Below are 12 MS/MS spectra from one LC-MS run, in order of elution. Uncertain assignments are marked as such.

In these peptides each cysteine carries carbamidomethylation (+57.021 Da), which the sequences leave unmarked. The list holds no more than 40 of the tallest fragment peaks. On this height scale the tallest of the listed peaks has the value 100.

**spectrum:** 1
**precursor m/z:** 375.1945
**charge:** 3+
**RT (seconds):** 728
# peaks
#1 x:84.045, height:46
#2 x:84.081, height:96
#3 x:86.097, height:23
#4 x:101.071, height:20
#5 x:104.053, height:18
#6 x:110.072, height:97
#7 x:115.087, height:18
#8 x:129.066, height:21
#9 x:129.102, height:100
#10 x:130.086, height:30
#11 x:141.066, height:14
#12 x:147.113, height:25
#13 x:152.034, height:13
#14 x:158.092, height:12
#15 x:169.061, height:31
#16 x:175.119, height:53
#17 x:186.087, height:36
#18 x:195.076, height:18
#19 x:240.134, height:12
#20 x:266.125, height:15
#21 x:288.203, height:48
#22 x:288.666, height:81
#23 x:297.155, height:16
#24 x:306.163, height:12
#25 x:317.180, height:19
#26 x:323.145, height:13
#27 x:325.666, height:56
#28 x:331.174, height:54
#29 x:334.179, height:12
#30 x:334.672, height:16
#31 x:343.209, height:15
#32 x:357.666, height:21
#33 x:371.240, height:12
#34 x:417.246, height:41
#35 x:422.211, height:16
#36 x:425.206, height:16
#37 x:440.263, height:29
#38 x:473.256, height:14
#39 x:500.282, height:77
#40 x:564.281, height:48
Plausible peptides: {"TPFEAVFGQK": "unlikely", "LSDFGSIQEK": "unlikely"}
Peak identities under the best match:
147.113  y1
240.134  y4(2+)
129.102  y1-H2O
130.086  y1-NH3
84.045  E-H2O immonium
84.081  K-NH3 immonium
101.071  Q immonium

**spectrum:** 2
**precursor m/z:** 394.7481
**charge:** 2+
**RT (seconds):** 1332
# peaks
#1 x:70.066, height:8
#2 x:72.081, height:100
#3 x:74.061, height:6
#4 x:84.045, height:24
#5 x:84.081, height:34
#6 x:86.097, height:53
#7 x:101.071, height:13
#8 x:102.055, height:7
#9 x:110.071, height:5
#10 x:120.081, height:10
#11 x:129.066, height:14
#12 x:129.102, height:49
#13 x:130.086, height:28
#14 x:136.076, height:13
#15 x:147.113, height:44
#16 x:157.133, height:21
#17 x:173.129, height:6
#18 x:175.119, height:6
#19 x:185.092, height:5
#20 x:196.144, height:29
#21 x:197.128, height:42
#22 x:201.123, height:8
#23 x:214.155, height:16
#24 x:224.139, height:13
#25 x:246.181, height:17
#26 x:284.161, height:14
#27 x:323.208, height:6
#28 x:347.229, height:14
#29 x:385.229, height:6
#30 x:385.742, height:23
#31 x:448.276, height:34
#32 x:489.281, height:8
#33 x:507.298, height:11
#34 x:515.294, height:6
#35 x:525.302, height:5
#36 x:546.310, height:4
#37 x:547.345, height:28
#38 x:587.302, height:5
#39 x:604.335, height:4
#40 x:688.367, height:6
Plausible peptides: {"QLTVTVK": "likely"}
Peak identities:
147.113  y1
246.181  y2
347.229  y3
547.345  y5
129.102  y1-H2O
130.086  y1-NH3
224.139  b2-H2O
525.302  b5-H2O
101.071  a1
214.155  a2
385.742  prec-H2O(2+)
173.129  internal TV-CO
201.123  internal TV
72.081  V immonium
74.061  T immonium
84.045  Q-NH3 immonium
84.081  K-NH3 immonium
86.097  L/I immonium

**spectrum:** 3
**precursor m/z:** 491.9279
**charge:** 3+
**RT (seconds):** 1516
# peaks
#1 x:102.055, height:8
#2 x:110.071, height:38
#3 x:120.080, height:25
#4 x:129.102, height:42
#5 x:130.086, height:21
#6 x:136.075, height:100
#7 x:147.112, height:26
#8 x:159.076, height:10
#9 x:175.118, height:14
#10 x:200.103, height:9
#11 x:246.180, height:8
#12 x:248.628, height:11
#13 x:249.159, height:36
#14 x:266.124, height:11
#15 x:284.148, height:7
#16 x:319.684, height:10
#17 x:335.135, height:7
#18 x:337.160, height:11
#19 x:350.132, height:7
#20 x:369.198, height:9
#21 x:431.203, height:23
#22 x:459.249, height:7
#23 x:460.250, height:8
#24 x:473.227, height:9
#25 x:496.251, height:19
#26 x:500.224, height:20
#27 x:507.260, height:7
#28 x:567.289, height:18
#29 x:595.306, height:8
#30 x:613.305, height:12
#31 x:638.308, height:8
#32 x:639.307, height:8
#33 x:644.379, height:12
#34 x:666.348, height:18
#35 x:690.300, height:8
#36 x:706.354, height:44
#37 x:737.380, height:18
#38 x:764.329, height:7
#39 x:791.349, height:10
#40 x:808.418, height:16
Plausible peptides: unassigned

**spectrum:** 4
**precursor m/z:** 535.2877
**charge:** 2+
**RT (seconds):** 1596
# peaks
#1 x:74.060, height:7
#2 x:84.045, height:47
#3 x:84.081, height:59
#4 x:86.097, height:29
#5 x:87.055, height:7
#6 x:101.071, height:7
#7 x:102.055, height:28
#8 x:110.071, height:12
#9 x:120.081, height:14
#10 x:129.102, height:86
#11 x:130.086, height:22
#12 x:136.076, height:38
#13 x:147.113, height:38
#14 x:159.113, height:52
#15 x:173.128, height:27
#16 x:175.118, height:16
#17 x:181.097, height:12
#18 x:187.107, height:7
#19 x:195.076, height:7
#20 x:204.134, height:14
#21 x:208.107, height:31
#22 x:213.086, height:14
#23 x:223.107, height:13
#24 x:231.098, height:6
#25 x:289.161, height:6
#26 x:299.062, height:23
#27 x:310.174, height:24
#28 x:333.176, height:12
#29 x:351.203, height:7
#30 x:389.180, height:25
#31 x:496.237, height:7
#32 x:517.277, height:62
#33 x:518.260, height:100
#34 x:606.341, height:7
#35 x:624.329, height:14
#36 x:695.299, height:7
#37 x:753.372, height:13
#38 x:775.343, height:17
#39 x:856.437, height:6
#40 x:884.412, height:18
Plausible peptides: unassigned

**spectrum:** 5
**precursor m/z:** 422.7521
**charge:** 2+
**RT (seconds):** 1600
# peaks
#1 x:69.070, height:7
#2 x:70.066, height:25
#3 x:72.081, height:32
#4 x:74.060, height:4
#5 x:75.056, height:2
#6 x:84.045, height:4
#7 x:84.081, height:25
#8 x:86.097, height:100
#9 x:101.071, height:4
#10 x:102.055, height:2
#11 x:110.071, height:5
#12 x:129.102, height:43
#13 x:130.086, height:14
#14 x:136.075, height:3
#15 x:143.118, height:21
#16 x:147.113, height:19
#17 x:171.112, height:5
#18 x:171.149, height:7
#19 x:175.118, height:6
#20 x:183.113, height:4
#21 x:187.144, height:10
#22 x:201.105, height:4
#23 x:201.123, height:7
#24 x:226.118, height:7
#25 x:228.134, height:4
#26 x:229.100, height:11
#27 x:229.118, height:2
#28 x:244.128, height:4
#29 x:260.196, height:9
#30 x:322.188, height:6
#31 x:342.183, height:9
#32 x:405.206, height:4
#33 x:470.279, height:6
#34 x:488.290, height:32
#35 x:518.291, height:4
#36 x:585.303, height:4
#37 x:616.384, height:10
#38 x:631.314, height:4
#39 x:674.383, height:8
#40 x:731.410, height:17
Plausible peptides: {"IDKPMLK": "probable"}
PTMs: none
Monoisotopic mass: 843.4888 Da
Taxon: Mytilus edulis
Order taken from the database: P4-M5
Peak identities:
147.113  y1
260.196  y2
488.290  y4
616.384  y5
731.410  y6
229.118  b2
585.303  b5
129.102  y1-H2O
130.086  y1-NH3
470.279  y4-H2O
201.123  a2
201.105  internal PM-CO
229.100  internal PM
244.128  internal DK
342.183  internal PML
70.066  P immonium
84.081  K-NH3 immonium
86.097  L/I immonium

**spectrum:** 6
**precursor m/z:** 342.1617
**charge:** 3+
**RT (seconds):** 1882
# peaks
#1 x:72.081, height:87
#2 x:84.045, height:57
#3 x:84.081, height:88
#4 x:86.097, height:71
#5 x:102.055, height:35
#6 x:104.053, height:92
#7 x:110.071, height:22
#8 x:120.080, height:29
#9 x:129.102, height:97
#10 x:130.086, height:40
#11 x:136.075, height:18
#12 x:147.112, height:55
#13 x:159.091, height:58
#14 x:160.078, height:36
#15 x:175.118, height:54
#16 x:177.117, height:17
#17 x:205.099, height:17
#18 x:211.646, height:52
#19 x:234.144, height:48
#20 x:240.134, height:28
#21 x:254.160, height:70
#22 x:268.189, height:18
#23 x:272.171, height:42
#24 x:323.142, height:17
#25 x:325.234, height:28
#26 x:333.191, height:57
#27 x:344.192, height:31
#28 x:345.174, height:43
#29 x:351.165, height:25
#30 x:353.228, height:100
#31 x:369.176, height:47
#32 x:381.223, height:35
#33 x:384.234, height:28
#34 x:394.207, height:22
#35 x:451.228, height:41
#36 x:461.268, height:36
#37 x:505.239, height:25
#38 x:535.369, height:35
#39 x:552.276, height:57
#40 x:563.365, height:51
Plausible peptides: unidentified

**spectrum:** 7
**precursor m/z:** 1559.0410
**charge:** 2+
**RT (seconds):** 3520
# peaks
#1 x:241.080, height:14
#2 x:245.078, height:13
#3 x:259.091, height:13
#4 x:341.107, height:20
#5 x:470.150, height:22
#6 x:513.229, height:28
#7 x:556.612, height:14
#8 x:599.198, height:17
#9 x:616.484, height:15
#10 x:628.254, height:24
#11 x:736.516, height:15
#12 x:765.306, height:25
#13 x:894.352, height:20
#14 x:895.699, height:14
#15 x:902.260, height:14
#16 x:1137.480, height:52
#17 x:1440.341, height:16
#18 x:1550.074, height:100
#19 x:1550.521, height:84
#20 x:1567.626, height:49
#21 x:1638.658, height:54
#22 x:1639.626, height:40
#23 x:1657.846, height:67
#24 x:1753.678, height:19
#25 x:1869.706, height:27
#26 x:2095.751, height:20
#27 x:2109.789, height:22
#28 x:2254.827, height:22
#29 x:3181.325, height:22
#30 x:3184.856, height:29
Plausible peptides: no confident match

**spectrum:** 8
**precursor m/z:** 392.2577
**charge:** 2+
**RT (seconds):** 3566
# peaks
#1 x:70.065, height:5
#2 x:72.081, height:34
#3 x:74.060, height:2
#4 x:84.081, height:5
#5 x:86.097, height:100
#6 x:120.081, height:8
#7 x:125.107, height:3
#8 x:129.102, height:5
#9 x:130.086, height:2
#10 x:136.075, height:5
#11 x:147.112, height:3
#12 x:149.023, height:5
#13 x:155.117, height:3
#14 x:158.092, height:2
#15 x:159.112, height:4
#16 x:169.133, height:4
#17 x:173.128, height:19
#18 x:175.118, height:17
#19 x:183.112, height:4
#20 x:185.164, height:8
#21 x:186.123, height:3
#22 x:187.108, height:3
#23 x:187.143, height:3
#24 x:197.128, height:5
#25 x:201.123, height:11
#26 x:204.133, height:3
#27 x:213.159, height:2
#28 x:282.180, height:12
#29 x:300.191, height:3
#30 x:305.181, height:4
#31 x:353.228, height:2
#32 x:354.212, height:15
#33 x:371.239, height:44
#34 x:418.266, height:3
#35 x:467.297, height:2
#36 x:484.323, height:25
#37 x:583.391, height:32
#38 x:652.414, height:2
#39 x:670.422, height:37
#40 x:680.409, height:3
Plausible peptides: no reliable match

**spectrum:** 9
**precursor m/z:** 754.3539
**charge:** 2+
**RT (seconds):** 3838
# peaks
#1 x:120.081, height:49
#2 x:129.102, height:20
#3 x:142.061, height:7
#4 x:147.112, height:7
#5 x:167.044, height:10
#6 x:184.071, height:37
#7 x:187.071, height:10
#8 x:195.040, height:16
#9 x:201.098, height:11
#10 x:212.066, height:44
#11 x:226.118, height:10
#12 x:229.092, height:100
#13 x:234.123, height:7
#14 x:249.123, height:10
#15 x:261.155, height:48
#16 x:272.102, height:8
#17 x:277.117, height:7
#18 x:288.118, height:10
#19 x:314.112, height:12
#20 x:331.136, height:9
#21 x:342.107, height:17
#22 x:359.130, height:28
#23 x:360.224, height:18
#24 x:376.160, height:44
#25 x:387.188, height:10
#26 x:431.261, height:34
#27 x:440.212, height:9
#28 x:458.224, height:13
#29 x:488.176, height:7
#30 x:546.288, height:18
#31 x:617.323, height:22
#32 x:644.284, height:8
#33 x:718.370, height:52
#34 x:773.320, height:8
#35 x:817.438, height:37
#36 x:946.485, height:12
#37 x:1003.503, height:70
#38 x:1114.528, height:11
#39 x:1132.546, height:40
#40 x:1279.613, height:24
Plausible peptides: not identified

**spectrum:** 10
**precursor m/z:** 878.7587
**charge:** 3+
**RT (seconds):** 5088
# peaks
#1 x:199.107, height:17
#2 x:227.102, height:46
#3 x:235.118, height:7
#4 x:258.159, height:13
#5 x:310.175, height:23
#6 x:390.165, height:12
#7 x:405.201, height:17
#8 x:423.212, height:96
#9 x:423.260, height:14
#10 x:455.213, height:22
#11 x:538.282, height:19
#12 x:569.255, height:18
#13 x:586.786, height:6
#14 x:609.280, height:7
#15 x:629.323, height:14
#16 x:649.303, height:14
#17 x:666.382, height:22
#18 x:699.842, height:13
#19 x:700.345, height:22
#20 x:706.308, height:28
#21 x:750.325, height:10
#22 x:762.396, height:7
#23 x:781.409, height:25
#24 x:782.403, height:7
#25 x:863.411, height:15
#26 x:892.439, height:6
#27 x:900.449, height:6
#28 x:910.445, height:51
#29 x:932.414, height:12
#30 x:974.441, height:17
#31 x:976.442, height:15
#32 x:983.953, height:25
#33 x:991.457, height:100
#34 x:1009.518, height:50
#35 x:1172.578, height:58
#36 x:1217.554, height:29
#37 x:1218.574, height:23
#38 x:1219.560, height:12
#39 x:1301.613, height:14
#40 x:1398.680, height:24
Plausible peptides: unidentified

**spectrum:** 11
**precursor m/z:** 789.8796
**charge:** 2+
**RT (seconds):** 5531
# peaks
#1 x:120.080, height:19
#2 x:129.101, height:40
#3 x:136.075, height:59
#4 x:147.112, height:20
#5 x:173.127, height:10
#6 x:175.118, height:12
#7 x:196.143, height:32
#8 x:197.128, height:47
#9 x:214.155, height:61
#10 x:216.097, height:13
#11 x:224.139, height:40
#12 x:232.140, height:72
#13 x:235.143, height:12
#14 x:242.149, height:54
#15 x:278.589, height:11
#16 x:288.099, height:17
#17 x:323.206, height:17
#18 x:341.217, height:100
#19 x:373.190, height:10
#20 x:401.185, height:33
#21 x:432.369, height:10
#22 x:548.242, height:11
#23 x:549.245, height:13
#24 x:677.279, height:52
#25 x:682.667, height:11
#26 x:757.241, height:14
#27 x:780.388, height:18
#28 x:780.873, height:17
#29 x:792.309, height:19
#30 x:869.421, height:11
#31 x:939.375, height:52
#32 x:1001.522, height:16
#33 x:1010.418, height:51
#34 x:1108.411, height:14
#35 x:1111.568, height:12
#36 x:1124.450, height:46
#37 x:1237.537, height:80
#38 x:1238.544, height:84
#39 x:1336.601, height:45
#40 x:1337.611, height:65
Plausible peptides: not identified

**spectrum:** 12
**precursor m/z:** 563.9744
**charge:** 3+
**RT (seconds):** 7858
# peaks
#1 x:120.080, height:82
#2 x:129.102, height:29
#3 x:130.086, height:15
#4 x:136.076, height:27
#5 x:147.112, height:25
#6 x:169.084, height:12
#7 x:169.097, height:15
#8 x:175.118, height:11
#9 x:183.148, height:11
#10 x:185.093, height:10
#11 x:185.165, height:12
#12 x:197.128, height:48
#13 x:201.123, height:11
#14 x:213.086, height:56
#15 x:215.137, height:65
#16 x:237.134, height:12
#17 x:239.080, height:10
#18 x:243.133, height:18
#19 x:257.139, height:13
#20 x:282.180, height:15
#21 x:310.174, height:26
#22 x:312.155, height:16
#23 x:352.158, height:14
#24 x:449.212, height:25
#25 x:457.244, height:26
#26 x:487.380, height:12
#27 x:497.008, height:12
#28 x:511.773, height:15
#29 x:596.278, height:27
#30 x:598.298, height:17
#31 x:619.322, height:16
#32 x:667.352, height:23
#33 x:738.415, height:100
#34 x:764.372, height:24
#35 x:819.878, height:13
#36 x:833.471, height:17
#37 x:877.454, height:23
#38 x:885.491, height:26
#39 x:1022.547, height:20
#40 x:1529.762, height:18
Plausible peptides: no reliable match

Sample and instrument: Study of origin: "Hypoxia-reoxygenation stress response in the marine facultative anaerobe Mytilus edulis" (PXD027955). The sample derives from Mytilus edulis. Experimental condition: material: digestive gland mitochondria; extract: phosphoprotein enrichment; treatment: normoxic control. The digestion used trypsin. Spectra were acquired on Q Exactive.